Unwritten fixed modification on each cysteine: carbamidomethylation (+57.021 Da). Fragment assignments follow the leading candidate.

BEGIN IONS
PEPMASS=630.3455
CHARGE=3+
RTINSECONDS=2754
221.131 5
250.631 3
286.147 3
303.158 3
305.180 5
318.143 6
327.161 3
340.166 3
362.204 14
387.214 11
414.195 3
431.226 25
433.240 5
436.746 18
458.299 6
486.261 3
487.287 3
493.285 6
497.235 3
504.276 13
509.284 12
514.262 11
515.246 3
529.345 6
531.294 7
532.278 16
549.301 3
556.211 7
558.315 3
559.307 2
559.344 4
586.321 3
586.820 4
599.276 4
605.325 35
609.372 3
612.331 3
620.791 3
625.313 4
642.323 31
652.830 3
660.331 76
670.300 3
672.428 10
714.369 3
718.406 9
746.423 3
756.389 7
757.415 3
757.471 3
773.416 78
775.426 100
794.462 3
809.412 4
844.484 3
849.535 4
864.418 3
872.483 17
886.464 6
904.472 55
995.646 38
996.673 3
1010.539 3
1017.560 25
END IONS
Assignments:
305.18 → y3+
318.14 → b2+
362.20 → y4+
414.20 → b3-NH3+
431.23 → b3+
433.24 → y5+
486.26 → y6-H2O+
504.28 → y6+
509.28 → y11++
514.26 → b4-H2O+
515.25 → b4-NH3+
532.28 → b4+
605.33 → y7+
642.32 → b5-H2O+
660.33 → b5+
718.41 → y8+
756.39 → b6-NH3+
757.42 → y9-H2O+
773.42 → b6+
775.43 → y9+
872.48 → b7+
886.46 → y10-H2O+
904.47 → y10+
1017.56 → y11+
Likeliest peptide: [Delta:H(2)C(2)]-QYLTQIVIEGITAAGGTK
Confidence in the match: high, 90%
Error: -8.4 ppm | Cleavages seen: 14 of 17 | Protein: Large ribosomal subunit protein bL21 (rplU, A0A1G5ART7) | Precursor neutral mass: 1888.015 Da | Stretches of unproven order: Q1-Y2, G16-K18

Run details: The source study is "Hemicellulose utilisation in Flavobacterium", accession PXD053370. Sampled organism(s): Flavobacterium sp. F52. Sample details: strain: DSM2064 (UW101); material: whole cells; medium: minimal A medium with xyloglucan. The peptides result from digestion with trypsin. Instrument used: Orbitrap Fusion.